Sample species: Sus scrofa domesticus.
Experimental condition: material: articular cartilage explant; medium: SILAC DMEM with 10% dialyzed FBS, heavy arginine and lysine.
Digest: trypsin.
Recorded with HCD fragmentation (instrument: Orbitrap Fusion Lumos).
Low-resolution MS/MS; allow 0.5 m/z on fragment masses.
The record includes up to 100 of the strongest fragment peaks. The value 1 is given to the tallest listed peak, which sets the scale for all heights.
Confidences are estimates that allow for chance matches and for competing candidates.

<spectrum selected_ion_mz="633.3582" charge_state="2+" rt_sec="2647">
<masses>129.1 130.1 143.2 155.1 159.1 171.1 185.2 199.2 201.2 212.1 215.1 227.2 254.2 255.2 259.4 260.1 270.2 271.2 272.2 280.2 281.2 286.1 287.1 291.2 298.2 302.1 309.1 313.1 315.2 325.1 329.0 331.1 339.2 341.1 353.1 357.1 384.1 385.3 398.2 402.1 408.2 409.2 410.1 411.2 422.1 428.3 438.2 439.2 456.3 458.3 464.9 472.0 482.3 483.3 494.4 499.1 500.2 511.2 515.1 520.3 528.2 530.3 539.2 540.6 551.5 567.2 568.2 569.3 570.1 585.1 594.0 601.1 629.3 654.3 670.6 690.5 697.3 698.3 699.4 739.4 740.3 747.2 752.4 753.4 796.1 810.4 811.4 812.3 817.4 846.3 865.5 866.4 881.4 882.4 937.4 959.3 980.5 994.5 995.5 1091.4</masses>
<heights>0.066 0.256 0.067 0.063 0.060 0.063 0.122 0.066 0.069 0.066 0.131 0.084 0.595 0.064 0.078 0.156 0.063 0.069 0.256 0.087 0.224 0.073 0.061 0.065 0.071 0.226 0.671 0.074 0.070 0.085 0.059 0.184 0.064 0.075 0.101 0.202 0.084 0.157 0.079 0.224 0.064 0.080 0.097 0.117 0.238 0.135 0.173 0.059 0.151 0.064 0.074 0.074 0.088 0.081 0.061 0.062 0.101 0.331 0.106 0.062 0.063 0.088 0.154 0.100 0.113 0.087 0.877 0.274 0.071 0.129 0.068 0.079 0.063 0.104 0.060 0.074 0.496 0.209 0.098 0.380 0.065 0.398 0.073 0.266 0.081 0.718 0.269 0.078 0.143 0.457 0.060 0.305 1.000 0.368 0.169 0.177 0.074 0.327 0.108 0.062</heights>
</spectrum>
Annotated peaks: y1 +R(+10.01) = 185.2 | y2 +T = 286.1 | y3 +A = 357.1 | y5 +PG = 511.2 | y6 +G = 568.2 | y7 +E = 697.3 | y8 +L = 810.4 | y9 +A = 881.4 | y10 +L = 994.5 | b2 +GT = 159.1 | b3 +L = 272.2 | b4 +L = 385.3 | b5 +A = 456.3 | b11 = 980.5 | y3-H2O = 339.2 | b5-H2O = 438.2 | a5 = 428.3 | y8 iso1 = 811.4 | y9 iso1 = 882.4 | y10 iso1 = 995.5
First choice: GTLLALEGPGATR(+10.01) - 99%
Modified residues: a heavy SILAC label on R13 | Elemental formula: C48[13C]6H94N12[15N]4O18 | Monoisotopic mass: 1264.7015 Da | Error: +0.3 ppm | Measured neutral mass: 1264.702 Da | Order not fixed by the main ion series: G1-T2, P9-G10